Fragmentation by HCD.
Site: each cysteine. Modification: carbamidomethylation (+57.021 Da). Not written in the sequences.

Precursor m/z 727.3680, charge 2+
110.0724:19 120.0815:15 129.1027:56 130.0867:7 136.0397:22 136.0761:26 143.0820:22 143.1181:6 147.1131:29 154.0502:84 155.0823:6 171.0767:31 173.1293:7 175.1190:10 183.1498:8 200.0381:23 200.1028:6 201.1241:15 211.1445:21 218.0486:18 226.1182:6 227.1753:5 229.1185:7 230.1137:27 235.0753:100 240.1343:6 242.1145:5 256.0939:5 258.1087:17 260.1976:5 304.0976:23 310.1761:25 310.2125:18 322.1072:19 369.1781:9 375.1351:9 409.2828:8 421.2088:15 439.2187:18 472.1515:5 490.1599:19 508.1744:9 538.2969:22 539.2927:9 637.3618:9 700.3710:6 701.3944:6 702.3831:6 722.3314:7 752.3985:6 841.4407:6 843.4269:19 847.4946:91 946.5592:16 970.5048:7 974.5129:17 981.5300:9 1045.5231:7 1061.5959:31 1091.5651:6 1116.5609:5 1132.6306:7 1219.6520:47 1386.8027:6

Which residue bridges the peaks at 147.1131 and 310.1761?
Spacing 163.0630 -> tyrosine (Y), residue mass 163.0633.

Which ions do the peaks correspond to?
{"147.1131": "y(1) +K", "310.1761": "y(2) +Y", "439.2187": "y(3) +E", "538.2969": "y(4) +V", "637.3618": "y(5) +V", "847.4946": "y(7) +PL", "946.5592": "y(8) +V", "1061.5959": "y(9) +D", "1132.6306": "y(10) +A", "1219.6520": "y(11) +S", "235.0753": "b(2) +SM(ox)", "322.1072": "b(3) +S", "508.1744": "b(5) +AD", "129.1027": "y(1)-H2O", "130.0867": "y(1)-NH3", "421.2088": "y(3)-H2O", "171.0767": "b(2)-CH4SO", "258.1087": "b(3)-CH4SO", "304.0976": "b(3)-H2O", "375.1351": "b(4)-H2O", "490.1599": "b(5)-H2O", "183.1498": "internal PL-CO", "201.1241": "internal VE-CO", "211.1445": "internal PL", "229.1185": "internal VE", "310.2125": "internal VPL", "409.2828": "internal VPLV", "136.0761": "Imm-Y"}

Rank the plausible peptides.
SM(ox)SADVPLVVEYK
Reliability: 99%

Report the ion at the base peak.
Ion b(2) is the peak at m/z 235.0753: the first 2 residues (SM), charge 1+.

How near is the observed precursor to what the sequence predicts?
The m/z calculates to 727.3658, so the error is +3.0 ppm.

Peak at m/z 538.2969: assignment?
m/z 538.2969, ion y(4), the last 4 residues (VEYK), charge 1+.